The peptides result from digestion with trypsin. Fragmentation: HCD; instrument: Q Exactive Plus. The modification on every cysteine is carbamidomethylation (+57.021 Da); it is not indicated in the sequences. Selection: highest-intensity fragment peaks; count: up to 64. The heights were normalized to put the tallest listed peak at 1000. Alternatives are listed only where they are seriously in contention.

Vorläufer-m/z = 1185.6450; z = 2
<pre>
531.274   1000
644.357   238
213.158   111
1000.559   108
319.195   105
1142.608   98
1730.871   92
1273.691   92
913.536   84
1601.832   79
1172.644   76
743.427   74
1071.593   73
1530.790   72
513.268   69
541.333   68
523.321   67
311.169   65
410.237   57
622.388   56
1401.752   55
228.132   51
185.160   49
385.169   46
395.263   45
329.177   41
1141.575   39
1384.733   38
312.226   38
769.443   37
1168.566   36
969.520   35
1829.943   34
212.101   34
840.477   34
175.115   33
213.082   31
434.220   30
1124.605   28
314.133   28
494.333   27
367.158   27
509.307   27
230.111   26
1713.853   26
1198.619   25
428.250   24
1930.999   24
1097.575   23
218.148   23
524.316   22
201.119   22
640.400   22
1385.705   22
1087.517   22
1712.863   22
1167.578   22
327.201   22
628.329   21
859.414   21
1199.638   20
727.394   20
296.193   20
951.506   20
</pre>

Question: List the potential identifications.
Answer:
#1 IVVQTVEAEQTTASGLVIPDTAK 99%

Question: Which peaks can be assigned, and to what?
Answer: 201.119 is y2-NH3, 212.101 is QT-H2O internal, 213.158 is b2, 218.148 is y2, 228.132 is VQ internal, 230.111 is QT internal, 311.169 is VQT-H2O internal, 312.226 is b3, 314.133 is PDT internal, 319.195 is y3, 327.201 is VVQ internal, 329.177 is VQT internal, 385.169 is PDTA internal, 428.250 is VVQT internal, 434.220 is y4, 513.268 is y5-H2O, 523.321 is b5-H2O, 531.274 is y5, 541.333 is b5, 622.388 is b6-H2O, 640.400 is b6, 644.357 is y6, 743.427 is y7, 769.443 is b7, 840.477 is b8, 913.536 is y9, 951.506 is b9-H2O, 969.520 is b9, 1000.559 is y10, 1071.593 is y11, 1097.575 is b10, 1172.644 is y12, 1198.619 is b11, 1273.691 is y13, 1384.733 is y14-NH3, 1401.752 is y14, 1530.790 is y15, 1601.832 is y16, 1712.863 is y17-H2O, 1713.853 is y17-NH3, 1730.871 is y17, 1829.943 is y18, 1930.999 is y19

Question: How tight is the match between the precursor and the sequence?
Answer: The calculated m/z equals 1185.6418; accordingly, the error equals +2.7 ppm.

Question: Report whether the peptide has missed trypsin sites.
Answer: No missed cleavages.